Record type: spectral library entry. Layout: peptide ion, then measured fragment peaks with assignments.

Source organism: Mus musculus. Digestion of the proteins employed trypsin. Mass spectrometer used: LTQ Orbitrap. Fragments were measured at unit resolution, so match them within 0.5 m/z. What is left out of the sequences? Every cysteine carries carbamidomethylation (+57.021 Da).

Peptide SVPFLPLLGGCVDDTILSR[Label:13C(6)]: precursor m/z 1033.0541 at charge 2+
[413.11, 4] (b4-H2O),
[526.35, 3] (b5-H2O),
[544.12, 2],
[681.48, 3],
[710.48, 3] (y6),
[761.74, 6],
[825.51, 3] (y7),
[849.54, 6] (b8-H2O),
[906.64, 2],
[924.67, 3],
[936.56, 3],
[940.24, 100] (y17++),
[951.67, 3],
[963.64, 3] (b10-H2O),
[966.71, 4],
[977.03, 2],
[982.80, 3],
[983.55, 4],
[990.62, 6],
[993.17, 12],
[1012.94, 2],
[1015.49, 5],
[1016.35, 6],
[1072.08, 3],
[1084.51, 3] (y9),
[1085.41, 2] (y9 iso1),
[1141.61, 7],
[1142.51, 3],
[1168.91, 2],
[1198.55, 28] (y11),
[1199.74, 11] (y11 iso1),
[1248.15, 6],
[1249.00, 3],
[1282.53, 2],
[1283.48, 3],
[1291.64, 7],
[1292.43, 7],
[1311.68, 5] (y12),
[1521.94, 45] (y14),
[1523.06, 19] (y14 iso1)
Confidence: 0.99